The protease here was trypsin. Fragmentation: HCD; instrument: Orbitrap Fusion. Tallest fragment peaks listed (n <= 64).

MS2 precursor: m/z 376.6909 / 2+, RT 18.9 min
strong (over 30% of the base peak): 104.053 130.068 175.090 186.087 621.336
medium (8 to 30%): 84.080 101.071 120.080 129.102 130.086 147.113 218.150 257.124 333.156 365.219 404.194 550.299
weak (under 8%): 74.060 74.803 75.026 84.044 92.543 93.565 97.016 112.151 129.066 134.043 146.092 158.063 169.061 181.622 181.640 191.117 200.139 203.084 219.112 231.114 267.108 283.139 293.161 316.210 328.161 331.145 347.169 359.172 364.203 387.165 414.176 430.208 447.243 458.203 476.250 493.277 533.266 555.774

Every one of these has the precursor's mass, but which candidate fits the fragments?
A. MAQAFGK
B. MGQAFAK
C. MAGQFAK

MAGQFAK, listed as C.

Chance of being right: 0.99
Peak annotations:
104.053: imm(M)
621.336: y_6
175.090: a_2
186.087: internal GQ
257.124: internal AGQ
218.150: y_2
365.219: y_3
550.299: y_5
147.113: y_1
129.102: y_1-H2O
101.071: imm(Q)
333.156: internal GQF
404.194: internal AGQF
84.080: imm(K-NH3)
120.080: imm(F)
130.086: y_1-NH3
129.066: internal AG
203.084: b_2
84.044: imm(Q-NH3)
219.112: internal FA
476.250: y_4-NH3
200.139: y_2-H2O
191.117: internal FA-CO
493.277: y_4
347.169: internal QFA